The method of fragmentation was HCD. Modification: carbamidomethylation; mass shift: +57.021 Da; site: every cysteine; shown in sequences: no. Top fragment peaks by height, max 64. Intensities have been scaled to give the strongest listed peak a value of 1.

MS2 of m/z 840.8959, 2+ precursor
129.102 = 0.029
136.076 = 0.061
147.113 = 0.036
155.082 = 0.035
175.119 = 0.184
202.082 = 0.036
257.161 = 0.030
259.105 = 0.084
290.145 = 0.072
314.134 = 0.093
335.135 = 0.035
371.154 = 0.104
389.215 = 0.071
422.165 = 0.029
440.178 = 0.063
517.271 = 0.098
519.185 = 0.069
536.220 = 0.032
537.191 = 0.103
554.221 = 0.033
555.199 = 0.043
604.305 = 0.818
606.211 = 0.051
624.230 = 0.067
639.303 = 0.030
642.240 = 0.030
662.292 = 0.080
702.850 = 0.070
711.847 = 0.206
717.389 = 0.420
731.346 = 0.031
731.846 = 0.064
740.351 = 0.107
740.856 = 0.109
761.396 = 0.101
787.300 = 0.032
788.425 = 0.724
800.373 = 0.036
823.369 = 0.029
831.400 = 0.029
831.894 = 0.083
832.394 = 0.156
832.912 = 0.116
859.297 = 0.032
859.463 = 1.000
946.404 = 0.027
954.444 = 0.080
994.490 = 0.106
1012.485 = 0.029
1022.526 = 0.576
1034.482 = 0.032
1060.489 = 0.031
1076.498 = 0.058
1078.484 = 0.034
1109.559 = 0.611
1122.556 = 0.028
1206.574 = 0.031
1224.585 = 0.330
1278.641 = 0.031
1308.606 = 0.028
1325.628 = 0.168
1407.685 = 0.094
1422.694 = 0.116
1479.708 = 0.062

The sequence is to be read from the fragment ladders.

The precursor sits at m/z 840.8959 with charge 2+, so the neutral mass is 1679.777 Da.

y-ion ladder, read starting at the C-terminus, from H2O plus a proton (19.018):
y1 175.119: +156.101 = R
y2 290.145: +115.026 = D
y3 389.215: +99.070 = V
y4 517.271: +128.056 = Q
y5 604.305: +87.034 = S
y6 717.389: +113.084 = L/I
y7 788.425: +71.036 = A
y8 859.463: +71.038 = A
y9 1022.526: +163.063 = Y
y10 1109.559: +87.033 = S
y11 1224.585: +115.026 = D
y12 1325.628: +101.043 = T
y13 1422.694: +97.066 = P
y14 1479.708: +57.014 = G
Remaining mass between the last y ion and MH+: 201.08 = a gap that could be N + S

Series: b; read from: N-terminus; start: a proton (1.007):
b2 202.082: +201.075 = a gap that could be N + S
b3 259.105: +57.023 = G

What the steps support is [gap 201.075]GPTDSYAALSQVDR; they leave the rest open. Any L could be I.

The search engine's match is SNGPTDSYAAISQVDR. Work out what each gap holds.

Gap 201.075 -> SN (201.075)
Peptide mass: 1679.775 Da (calculated).

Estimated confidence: 0.99
Interpreted peaks:
136.08,Y immonium
155.08,internal GP
175.12,y1
202.08,b2
259.11,b3
290.15,y2
314.13,internal PTD
371.15,internal GPTD
389.22,y3
440.18,b5-NH3
517.27,y4
554.22,b6-H2O
555.20,b6-NH3
604.31,y5
642.24,b7-NH3
711.85,y13^2+
717.39,y6
731.35,y14-H2O^2+
731.85,y14-NH3^2+
740.35,y14^2+
740.86,y14^2+ isotope
788.43,y7
831.89,prec-H2O^2+
832.39,prec-H2O^2+ isotope
859.46,y8
1022.53,y9
1109.56,y10
1206.57,y11-H2O
1224.59,y11
1308.61,y12-NH3
1325.63,y12
1422.69,y13
1479.71,y14